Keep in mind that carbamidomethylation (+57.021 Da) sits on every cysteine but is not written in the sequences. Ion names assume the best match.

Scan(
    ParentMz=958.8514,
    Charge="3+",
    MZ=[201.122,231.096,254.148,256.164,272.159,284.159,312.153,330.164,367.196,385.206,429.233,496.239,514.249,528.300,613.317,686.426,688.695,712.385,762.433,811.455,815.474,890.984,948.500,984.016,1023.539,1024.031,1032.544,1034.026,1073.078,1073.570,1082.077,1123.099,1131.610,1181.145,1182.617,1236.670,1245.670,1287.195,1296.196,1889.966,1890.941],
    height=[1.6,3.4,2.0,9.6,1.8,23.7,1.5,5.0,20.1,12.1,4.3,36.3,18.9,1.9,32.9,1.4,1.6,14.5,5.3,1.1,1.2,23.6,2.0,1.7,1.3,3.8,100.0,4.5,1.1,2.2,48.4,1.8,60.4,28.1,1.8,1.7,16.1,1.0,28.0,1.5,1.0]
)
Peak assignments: -
Candidate sequences: no confident match

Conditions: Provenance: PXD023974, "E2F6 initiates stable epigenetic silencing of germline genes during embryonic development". Species of origin: Mus musculus. The sample: strain: E14TG2a embryonic stem cells; material: nuclear extract; genotype: 3xHA-E2F6 expressing; treatment: anti-HA immunoprecipitation. For these measurements the instrument was Q Exactive Plus.